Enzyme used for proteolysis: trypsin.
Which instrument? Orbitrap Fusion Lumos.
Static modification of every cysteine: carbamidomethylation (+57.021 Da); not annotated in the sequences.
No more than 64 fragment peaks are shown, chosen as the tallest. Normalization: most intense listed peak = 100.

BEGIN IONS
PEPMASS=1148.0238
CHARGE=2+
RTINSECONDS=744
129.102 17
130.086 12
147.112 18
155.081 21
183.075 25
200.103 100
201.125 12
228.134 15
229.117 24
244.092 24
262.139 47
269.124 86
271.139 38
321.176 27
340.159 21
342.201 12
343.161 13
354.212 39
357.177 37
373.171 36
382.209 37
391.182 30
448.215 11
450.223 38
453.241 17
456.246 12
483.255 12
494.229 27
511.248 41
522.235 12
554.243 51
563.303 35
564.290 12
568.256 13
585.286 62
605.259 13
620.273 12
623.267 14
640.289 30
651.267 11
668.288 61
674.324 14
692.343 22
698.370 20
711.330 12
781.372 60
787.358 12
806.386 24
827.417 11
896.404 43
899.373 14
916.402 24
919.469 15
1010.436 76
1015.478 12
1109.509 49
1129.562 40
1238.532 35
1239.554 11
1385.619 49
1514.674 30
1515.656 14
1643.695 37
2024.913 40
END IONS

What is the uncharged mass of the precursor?
2294.033 Da, i.e. (m/z − 1.00728) × 2.

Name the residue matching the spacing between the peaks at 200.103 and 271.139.
Delta = 71.036; match: alanine (A) (residue mass 71.037).

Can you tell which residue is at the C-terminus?
Lysine, K.

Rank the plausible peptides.
#1 AQAPGNLEEFEVNDLNYEDK [near certain, 99%]

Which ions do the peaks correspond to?
129.10 [y1-H2O] | 130.09 [y1-NH3] | 147.11 [y1] | 155.08 [internal-PG] | 183.08 [b2-NH3] | 200.10 [b2] | 201.13 [internal-EV-CO] | 228.13 [internal-NL] | 229.12 [internal-EV] | 262.14 [y2] | 269.12 [internal-PGN] | 271.14 [b3] | 340.16 [internal-APGN] | 343.16 [internal-EVN] | 357.18 [internal-NLE] | 373.17 [y3-H2O] | 382.21 [internal-PGNL] | 391.18 [y3] | 511.25 [internal-PGNLE] | 522.24 [b6-NH3] | 554.24 [y4] | 640.29 [internal-PGNLEE] | 651.27 [y5-NH3] | 668.29 [y5] | 781.37 [b8] | 896.40 [y7] | 1010.44 [y8] | 1109.51 [y9] | 1385.62 [y11] | 1514.67 [b14] | 1643.70 [y13] | 2024.91 [y17]

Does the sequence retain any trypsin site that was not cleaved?
Missed cleavages: none.

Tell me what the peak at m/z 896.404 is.
What appears at m/z 896.404 is y7, namely the last 7 residues (DLNYEDK), charge 1+.